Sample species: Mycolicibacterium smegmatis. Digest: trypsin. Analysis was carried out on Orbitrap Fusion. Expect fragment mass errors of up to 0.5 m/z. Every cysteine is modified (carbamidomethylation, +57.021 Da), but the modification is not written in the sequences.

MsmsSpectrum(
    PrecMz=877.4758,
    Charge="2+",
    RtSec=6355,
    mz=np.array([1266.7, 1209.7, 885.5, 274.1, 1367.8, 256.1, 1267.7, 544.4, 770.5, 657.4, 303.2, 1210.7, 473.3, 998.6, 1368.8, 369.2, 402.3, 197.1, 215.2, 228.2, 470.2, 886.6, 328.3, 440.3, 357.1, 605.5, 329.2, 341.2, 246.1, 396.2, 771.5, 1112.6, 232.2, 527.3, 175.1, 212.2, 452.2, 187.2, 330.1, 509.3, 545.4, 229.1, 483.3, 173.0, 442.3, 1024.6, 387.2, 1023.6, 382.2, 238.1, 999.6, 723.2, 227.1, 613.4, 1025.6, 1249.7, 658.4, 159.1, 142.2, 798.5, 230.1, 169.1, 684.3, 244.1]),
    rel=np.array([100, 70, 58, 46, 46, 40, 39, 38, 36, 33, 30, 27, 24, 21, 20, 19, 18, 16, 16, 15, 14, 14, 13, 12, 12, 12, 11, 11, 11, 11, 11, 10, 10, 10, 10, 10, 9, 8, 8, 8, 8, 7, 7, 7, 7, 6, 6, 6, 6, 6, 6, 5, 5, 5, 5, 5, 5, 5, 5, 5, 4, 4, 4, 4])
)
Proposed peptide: DGTLTGPNLDLLAAVAGR
Match confidence: confident
PTMs: none; Calculated monoisotopic mass: 1752.9370 Da; Precursor error: +0.0 ppm; Share of listed intensity explained: 74%; Protein: Phosphoribosyl isomerase A (priA, I7G8S0); Species: Mycolicibacterium smegmatis; Neutral mass: 1752.937 Da; Residues the ladder does not order: D1-G2
Assigned peaks: 175.1 [y1], 232.2 [y2], 303.2 [y3], 402.3 [y4], 473.3 [y5], 544.4 [y6], 657.4 [y7], 770.5 [y8], 885.5 [y9], 998.6 [y10], 1112.6 [y11], 1209.7 [y12], 605.5 [y12++], 1266.7 [y13], 1367.8 [y14], 684.3 [y14++], 173.0 [b2], 274.1 [b3], 387.2 [b4], 215.2 [y2-NH3], 1249.7 [y13-NH3], 256.1 [b3-H2O], 369.2 [b4-H2O], 470.2 [b5-H2O], 246.1 [a3], 527.3 [b6-H2O or y6-NH3], 658.4 [y7 isotope], 771.5 [y8 isotope], 886.6 [y9 isotope], 999.6 [y10 isotope], 1267.7 [y13 isotope], 1368.8 [y14 isotope]